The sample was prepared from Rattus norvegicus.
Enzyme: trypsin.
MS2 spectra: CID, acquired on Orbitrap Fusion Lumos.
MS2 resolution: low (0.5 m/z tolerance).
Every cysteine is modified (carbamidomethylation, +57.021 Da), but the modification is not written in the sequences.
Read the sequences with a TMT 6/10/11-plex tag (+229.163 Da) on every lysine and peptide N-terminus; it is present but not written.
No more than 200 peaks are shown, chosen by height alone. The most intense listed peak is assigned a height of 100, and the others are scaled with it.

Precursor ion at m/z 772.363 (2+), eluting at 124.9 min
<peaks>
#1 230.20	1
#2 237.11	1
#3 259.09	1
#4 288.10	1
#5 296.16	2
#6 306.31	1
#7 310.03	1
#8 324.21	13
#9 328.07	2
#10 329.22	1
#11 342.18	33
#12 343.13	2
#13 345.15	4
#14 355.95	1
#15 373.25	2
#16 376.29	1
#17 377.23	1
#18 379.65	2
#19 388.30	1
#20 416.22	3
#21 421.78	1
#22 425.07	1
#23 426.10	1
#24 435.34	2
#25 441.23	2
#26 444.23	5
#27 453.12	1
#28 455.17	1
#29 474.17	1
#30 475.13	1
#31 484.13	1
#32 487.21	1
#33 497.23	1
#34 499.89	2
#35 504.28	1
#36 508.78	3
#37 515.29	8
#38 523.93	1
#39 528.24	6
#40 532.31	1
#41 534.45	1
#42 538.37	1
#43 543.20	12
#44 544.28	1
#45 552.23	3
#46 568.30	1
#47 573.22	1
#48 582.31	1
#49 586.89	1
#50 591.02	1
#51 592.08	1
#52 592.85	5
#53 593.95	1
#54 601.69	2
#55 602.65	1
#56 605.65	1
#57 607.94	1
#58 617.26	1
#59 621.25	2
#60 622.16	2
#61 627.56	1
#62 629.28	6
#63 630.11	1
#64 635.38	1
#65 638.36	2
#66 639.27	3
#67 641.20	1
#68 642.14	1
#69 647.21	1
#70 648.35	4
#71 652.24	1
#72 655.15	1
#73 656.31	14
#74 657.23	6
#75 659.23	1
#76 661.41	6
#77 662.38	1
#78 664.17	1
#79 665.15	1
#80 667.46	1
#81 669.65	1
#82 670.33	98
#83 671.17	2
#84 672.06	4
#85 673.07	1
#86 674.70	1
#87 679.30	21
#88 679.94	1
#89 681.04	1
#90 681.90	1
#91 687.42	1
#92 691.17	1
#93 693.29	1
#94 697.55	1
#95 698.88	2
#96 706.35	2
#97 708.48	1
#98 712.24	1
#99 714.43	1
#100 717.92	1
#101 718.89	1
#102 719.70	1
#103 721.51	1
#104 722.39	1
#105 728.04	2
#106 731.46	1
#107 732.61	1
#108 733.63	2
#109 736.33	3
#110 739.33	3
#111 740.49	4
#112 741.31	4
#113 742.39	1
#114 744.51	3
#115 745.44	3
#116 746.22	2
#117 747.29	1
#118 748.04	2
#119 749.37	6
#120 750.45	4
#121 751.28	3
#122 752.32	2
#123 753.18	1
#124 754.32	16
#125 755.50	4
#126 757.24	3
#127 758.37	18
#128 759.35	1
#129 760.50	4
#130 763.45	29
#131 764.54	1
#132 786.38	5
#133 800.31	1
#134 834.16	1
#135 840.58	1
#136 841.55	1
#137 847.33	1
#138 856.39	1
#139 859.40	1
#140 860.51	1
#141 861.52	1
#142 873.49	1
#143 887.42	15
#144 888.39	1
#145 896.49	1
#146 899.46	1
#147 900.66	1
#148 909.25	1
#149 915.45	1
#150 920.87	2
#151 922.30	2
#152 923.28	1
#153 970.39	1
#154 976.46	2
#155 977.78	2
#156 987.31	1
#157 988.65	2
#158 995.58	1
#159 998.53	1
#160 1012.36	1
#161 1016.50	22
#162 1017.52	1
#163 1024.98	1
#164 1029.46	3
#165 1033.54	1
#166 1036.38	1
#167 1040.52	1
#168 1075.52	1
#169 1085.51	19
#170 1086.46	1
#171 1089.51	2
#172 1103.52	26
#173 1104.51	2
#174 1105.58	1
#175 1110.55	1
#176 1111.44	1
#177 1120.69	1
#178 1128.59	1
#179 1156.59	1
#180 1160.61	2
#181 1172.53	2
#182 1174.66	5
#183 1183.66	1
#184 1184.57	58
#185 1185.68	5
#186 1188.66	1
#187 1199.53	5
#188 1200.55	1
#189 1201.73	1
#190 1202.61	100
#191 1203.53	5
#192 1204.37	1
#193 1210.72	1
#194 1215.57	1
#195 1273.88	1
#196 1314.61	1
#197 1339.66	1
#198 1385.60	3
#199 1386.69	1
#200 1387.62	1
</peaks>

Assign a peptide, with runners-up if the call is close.
1. DAVNEEESVHW [99%]

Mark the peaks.
342.18 (y2+) | 441.23 (y3+) | 528.24 (y4+) | 786.38 (y6+) | 1029.46 (y8+) | 1199.53 (y10+) | 345.15 (b1+) | 416.22 (b2+) | 515.29 (b3+) | 629.28 (b4+) | 758.37 (b5+) | 887.42 (b6+) | 1016.50 (b7+) | 1103.52 (b8+) | 1202.61 (b9+) | 670.33 (b10++) | 324.21 (y2-H2O+) | 639.27 (y5-H2O+) | 740.49 (b5-H2O+) | 741.31 (b5-NH3+) | 1085.51 (b8-H2O+) | 1184.57 (b9-H2O+) | 1174.66 (a9+) | 763.45 (precursor-H2O++) | 630.11 (b4+ iso1) | 742.39 (b5-NH3+ iso1) | 759.35 (b5+ iso1) | 888.39 (b6+ iso1) | 1017.52 (b7+ iso1) | 1104.51 (b8+ iso1) | 1200.55 (y10+ iso1) | 1203.53 (b9+ iso1)